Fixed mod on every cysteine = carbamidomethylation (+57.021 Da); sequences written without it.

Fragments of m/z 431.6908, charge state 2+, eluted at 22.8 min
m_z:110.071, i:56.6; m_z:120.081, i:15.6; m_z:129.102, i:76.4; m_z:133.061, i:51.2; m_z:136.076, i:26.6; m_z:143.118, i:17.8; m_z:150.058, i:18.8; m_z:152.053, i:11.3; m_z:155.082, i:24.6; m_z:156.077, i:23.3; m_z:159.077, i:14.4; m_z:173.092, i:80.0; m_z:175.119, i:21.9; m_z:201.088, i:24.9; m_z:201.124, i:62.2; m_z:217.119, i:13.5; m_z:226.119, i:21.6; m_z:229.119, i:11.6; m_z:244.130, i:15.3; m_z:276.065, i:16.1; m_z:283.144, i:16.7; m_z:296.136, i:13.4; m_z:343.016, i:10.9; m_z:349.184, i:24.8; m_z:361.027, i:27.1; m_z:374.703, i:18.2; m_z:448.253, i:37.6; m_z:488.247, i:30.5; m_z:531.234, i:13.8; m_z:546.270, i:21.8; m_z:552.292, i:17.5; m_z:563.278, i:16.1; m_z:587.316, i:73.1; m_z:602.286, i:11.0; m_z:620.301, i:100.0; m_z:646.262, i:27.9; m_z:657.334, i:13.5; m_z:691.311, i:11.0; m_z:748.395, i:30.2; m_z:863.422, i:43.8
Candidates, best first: {"DCVRDPT": "90%"}
Theoretical neutral mass: 861.3651 Da | Precursor mass error: +2.3 ppm | Neutral mass: 861.367 Da | Cleavage: one end was not made by the enzyme | Order not shown by the fragments: D1-C2, P6-T7
Fragment ions: y2 at 217.119, b2 at 276.065, y4 at 488.247, b4 at 531.234, y5 at 587.316, b5 at 646.262

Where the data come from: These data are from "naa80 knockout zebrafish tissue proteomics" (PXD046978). Taxonomy: Danio rerio. Recorded for this sample: material: gut; genotype: wild type. The protein sample was treated with trypsin for digestion. Spectra from Orbitrap Exploris 480, fragmentation method HCD.